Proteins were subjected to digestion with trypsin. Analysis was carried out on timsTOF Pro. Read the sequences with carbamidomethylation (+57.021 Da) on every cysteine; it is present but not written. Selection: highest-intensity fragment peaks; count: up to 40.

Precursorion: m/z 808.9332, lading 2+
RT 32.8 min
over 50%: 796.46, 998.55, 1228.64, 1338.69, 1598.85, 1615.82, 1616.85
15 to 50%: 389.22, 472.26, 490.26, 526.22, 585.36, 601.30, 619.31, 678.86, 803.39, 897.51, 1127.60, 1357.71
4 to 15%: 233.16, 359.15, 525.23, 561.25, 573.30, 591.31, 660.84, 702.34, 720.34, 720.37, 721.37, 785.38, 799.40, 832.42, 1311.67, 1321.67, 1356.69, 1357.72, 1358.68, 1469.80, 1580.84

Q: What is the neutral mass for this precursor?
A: Applying (m/z − 1.00728) × 2 yields 1615.852 Da.

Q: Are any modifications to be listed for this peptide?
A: None.

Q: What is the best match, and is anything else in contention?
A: FIQTETTPNPEVLK
Match probability: 99%
Lower-ranked matches: none close

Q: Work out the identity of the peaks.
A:
a2: 233.16
int. QTE: 359.15
b3: 389.22
b4-H2O: 472.26
b4: 490.26
y5: 585.36
a5: 591.31
b5-H2O: 601.30
b5: 619.31
y12++: 678.86
b6-H2O: 702.34
b6: 720.37
y7: 796.46
b7-H2O: 803.39
y8: 897.51
y9: 998.55
y10: 1127.60
y11: 1228.64
y12-H2O: 1338.69
y12: 1356.69
y13: 1469.80
prec: 1616.85

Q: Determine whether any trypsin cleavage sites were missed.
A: Missed cleavages: none.

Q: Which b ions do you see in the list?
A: b3, b4, b5 and b6.